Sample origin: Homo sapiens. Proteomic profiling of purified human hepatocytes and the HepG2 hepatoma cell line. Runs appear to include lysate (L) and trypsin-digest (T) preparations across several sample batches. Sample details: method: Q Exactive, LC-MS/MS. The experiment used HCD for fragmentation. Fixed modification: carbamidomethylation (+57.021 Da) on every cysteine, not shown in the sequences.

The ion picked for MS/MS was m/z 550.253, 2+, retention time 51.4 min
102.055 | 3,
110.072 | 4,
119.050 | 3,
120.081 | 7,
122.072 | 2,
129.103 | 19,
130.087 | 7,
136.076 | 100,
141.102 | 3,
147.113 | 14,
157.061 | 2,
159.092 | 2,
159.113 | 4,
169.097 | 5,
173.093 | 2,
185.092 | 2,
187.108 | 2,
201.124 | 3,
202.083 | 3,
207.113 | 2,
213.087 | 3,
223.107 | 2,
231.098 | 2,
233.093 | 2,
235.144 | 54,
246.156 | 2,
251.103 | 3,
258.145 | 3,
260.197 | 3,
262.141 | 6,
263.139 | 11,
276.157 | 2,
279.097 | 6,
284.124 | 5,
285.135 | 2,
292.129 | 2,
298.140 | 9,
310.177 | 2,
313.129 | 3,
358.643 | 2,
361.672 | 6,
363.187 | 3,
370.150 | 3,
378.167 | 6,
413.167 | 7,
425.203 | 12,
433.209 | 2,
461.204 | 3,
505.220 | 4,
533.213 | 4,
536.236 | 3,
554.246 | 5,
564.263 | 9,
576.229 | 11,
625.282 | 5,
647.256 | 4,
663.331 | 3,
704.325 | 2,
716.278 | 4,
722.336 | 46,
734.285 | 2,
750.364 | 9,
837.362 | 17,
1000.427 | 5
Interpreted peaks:
* 147.113 = y1
* 262.141 = y2
* 425.203 = y3
* 554.246 = y4
* 625.282 = y5
* 722.336 = y6
* 361.672 = y6++
* 837.362 = y7
* 1000.427 = y8
* 263.139 = b2
* 378.167 = b3
* 129.103 = y1-H2O
* 130.087 = y1-NH3
* 536.236 = y4-H2O
* 704.325 = y6-H2O
* 235.144 = a2
* 141.102 = internal PA-CO
* 169.097 = internal PA
* 185.092 = internal DP-CO
* 213.087 = internal DP
* 251.103 = internal YD-CO
* 279.097 = internal YD
* 284.124 = internal DPA
* 298.140 = internal PAE
* 413.167 = internal DPAE
* 461.204 = internal PAEY
* 576.229 = internal PAEYD
* 102.055 = imm. E
* 136.076 = imm. Y
Assignment: VYDPAEYDK
Estimated probability: 99%
Other candidates: nothing close
Mods: none
Molecular formula: C50H70N10O18
Calculated monoisotopic mass: 1098.4870 Da
Bonds covered: 8 of 8
From protein: Alpha-aminoadipic semialdehyde synthase, mitochondrial (AASS, Q9UDR5)
Protein's organism: Homo sapiens
Stretches of unproven order: none